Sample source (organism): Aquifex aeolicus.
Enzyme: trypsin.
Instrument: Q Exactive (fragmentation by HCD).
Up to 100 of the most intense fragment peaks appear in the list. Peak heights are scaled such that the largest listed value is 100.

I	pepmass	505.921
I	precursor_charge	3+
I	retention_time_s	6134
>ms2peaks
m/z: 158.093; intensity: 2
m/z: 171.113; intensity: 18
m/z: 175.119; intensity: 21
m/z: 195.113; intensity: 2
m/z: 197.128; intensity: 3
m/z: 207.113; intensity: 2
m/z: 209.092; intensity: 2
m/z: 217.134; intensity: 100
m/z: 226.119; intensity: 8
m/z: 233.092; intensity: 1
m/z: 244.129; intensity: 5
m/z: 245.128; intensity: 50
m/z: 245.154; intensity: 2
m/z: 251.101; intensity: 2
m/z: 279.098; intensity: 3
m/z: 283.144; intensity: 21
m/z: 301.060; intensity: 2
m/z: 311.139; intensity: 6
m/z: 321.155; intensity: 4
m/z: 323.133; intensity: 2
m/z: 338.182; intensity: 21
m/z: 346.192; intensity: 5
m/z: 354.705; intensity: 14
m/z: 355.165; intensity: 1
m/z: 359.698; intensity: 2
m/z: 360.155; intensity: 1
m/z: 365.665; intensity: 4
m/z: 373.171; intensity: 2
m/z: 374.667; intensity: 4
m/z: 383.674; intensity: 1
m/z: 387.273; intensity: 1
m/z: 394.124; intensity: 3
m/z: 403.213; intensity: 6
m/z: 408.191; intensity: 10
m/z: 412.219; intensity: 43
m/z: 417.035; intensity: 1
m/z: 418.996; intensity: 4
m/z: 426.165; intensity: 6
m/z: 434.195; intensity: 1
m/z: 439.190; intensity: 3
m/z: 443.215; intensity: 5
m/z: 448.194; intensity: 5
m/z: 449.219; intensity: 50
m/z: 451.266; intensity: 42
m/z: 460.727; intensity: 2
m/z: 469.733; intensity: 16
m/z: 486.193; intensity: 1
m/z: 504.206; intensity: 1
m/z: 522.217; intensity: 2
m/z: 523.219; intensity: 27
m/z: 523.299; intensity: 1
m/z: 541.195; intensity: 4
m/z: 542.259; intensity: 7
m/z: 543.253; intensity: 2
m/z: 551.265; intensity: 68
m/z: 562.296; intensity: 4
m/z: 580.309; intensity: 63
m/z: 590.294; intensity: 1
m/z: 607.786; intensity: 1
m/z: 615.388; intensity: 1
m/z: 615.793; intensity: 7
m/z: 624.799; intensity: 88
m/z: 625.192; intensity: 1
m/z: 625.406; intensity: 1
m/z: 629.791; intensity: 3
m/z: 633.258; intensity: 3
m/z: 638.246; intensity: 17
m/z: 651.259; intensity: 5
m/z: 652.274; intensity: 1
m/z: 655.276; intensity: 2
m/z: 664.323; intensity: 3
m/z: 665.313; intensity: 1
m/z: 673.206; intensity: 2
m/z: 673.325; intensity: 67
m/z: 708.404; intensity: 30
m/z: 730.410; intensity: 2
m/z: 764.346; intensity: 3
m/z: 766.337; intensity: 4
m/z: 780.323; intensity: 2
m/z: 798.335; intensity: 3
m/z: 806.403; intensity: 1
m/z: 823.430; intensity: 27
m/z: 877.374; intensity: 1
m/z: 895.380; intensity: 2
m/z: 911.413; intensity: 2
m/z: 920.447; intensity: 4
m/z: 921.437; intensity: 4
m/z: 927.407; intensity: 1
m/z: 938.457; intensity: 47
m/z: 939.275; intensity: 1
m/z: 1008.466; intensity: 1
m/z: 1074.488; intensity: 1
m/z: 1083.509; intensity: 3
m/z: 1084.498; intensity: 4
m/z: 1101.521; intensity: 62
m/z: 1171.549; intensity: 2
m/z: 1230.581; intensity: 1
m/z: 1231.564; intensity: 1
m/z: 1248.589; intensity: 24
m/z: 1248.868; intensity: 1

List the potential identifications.
GIPFYDDKELYR - 0.99

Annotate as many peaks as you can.
175.119 -> y1, 338.182 -> y2, 451.266 -> y3, 580.309 -> y4, 708.404 -> y5, 354.705 -> y5 2+, 823.430 -> y6, 412.219 -> y6 2+, 938.457 -> y7, 469.733 -> y7 2+, 1101.521 -> y8, 551.265 -> y8 2+, 1248.589 -> y9, 624.799 -> y9 2+, 673.325 -> y10 2+, 449.219 -> y10 3+, 171.113 -> b2, 158.093 -> y1-NH3, 321.155 -> y2-NH3, 562.296 -> y4-H2O, 346.192 -> y5-NH3 2+, 806.403 -> y6-NH3, 403.213 -> y6-H2O 2+, 920.447 -> y7-H2O, 921.437 -> y7-NH3, 460.727 -> y7-H2O 2+, 1083.509 -> y8-H2O, 1084.498 -> y8-NH3, 542.259 -> y8-H2O 2+, 1230.581 -> y9-H2O, 1231.564 -> y9-NH3, 615.793 -> y9-H2O 2+, 664.323 -> y10-H2O 2+, 217.134 -> int(PF-CO), 244.129 -> int(DK), 245.128 -> int(PF), 251.101 -> int(YD-CO), 279.098 -> int(YD), 283.144 -> int(FY-CO), 311.139 -> int(FY), 373.171 -> int(DKE), 394.124 -> int(YDD), 408.191 -> int(PFY), 426.165 -> int(FYD), 522.217 -> int(YDDK), 523.219 -> int(PFYD), 541.195 -> int(FYDD), 638.246 -> int(PFYDD), 766.337 -> int(PFYDDK)